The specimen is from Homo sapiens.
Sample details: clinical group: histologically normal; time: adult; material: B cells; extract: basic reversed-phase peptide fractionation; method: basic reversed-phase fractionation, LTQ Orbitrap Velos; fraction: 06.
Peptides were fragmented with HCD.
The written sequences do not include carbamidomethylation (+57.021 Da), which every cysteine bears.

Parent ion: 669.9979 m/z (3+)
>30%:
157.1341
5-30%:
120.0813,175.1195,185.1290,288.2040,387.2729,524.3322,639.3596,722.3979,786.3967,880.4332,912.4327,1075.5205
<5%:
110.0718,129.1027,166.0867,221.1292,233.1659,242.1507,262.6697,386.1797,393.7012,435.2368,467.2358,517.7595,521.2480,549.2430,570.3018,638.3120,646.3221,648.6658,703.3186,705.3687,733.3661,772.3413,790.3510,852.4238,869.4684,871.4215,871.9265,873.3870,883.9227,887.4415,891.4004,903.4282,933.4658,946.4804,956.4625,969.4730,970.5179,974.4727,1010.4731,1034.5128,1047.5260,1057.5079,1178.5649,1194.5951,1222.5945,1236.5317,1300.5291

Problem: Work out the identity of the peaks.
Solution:
110.0718,immonium H
120.0813,immonium F
157.1341,a2
175.1195,y1
185.1290,b2
242.1507,b3
262.6697,y4(2+)
288.2040,y2
386.1797,GGDR internal
387.2729,y3
393.7012,y6(2+)
435.2368,y7-CH4SO(2+)
467.2358,y7(2+)
517.7595,y8(2+)
524.3322,y4
570.3018,b6
638.3120,y11(2+)
639.3596,y5
646.3221,y17(3+)
648.6658,precursor-CH4SO(3+)
705.3687,a7
722.3979,y6-CH4SO
733.3661,b7
786.3967,y6
869.4684,y7-CH4SO
880.4332,y16-CH4SO(2+)
883.9227,y15(2+)
887.4415,b9
903.4282,y16-H2O(2+)
912.4327,y16(2+)
933.4658,y7
946.4804,a10
956.4625,b10-H2O
970.5179,y8-CH4SO
974.4727,b10
1034.5128,y8
1047.5260,a11
1057.5079,b11-H2O
1075.5205,b11
1178.5649,y10
1194.5951,a12
1222.5945,b12

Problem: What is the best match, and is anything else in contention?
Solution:
1) AIGGDRYPGSTFM[Oxidation]DHVLR (99%)